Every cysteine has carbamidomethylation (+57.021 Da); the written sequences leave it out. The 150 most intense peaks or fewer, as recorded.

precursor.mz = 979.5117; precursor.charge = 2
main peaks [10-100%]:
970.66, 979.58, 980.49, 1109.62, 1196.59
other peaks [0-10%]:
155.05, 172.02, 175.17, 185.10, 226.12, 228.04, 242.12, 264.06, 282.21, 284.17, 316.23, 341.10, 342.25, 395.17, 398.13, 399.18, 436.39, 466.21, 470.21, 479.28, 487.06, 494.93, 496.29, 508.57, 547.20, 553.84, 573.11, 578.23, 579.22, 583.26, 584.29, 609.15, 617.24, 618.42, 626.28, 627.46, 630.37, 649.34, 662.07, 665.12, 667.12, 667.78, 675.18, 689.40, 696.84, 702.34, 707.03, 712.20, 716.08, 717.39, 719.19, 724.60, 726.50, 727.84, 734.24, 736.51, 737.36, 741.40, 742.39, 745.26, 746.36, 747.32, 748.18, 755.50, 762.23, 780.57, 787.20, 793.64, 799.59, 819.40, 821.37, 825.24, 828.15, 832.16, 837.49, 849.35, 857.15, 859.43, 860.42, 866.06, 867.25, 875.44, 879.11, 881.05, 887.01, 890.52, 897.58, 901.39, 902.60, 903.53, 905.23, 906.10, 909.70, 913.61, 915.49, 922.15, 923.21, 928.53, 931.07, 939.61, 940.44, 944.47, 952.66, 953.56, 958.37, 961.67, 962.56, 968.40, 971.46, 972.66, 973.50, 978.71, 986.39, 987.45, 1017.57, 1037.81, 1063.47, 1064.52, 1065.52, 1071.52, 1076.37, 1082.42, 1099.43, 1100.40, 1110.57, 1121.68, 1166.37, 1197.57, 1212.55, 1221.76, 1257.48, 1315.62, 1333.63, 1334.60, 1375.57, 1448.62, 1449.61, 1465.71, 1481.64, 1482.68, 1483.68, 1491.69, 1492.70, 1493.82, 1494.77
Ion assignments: 970.66: precursor-H2O++ | 1196.59: y10 | 1109.62: y9 | 866.06: y15++ | 1333.63: y11 | 746.36: y6 | 972.66: y8 | 923.21: y16++ | 837.49: y14++ | 282.21: y2 | 859.43: y7 | 1334.60: y11 M+1 | 1110.57: y9 M+1 | 1197.57: y10 M+1 | 583.26: y5 | 986.39: b9 | 185.10: y1 | 762.23: b7 | 860.42: y7 M+1 | 496.29: y4 | 849.35: b8 | 1212.55: b11 | 973.50: y8 M+1 | 1099.43: b10 | 745.26: b7-NH3 | 228.04: b2 | 395.17: y3 | 747.32: y6 M+1 | 1375.57: b12 | 1448.62: y12 | 1100.40: b10 M+1 | 968.40: b9-H2O | 1315.62: y11-H2O | 584.29: y5 M+1 | 987.45: b9 M+1 | 1449.61: y12 M+1 | 1082.42: b10-NH3 | 479.28: y4-NH3
Candidates, best first:
  LNGPQDHSHLLYSTIPR(+10.01) (prob. 99%)
Mods: a heavy SILAC label on R17
Elemental formula: C80[13C]6H134N22[15N]4O26
Error: +2.2 ppm
Explained intensity: 31%
Backbone bonds with an ion: 15 of 16

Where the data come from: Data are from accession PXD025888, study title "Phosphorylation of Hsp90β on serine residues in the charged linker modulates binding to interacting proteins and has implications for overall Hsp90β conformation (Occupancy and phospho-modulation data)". The sample was obtained from Homo sapiens. Data acquired on Orbitrap Fusion. Fragment masses are of low resolution, good to about 0.5 m/z.